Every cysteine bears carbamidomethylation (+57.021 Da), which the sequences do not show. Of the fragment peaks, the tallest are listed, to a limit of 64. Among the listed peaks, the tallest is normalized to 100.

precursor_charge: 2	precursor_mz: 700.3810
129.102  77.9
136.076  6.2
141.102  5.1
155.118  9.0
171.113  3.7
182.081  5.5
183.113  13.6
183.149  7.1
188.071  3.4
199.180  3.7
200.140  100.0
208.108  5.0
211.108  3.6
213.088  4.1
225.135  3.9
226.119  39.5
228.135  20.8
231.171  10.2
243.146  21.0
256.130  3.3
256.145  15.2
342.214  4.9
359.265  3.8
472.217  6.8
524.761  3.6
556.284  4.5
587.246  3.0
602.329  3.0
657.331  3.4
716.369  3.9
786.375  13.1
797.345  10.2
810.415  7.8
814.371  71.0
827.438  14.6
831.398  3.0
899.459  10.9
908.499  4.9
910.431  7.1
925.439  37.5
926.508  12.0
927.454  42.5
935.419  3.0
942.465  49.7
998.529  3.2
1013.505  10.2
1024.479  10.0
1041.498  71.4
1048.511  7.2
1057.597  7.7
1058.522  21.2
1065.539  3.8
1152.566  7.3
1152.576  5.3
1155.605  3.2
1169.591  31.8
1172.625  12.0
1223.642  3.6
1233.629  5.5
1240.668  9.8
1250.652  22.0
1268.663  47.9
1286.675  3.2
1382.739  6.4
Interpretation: NIDGREEINKVL, probability 99%
Modified residues: none | Precursor mass error: +0.5 ppm | Share of listed intensity explained: 58% | Cleavages seen: 8 of 11 | Protein: DUF7087 domain-containing protein (CELE_F17E9.5, O61521) | Residues: 65-76 | Taxon: Caenorhabditis elegans | Residues whose order the peaks leave open: N1-I2, G4-R5
Fragment matches: 200.140 a2 | 211.108 b2-NH3 | 228.135 b2 | 231.171 y2 | 243.146 internal NK | 342.214 internal NKV | 359.265 y3 | 472.217 internal GREE | 556.284 b5 | 786.375 a7 | 797.345 b7-NH3 | 814.371 b7 | 899.459 a8 | 910.431 b8-NH3 | 927.454 b8 | 1013.505 a9 | 1024.479 b9-NH3 | 1041.498 b9 | 1057.597 y9 | 1152.566 b10-NH3 | 1155.605 y10-NH3 | 1169.591 b10 | 1172.625 y10 | 1240.668 a11 | 1250.652 b11-H2O | 1268.663 b11

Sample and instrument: The sample was prepared from Caenorhabditis elegans. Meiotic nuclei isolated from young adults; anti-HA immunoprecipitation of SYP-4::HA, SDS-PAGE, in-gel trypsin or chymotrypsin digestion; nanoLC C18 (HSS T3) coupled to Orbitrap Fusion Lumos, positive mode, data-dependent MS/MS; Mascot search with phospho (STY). Experimental condition: strain: syp-4::ha(ie29); gfp::cosa-1(meIs8); genotype: HA-tagged SYP-4, GFP-tagged COSA-1; material: meiotic nuclei from germline; time: young adult (48 hours after L1); medium: peptone-enriched nematode growth medium with E. coli OP50; treatment: bait: anti-HA antibody (SYP-4::HA); extract: anti-HA immunoprecipitation, in-gel digestion. Proteolytic enzyme: chymotrypsin.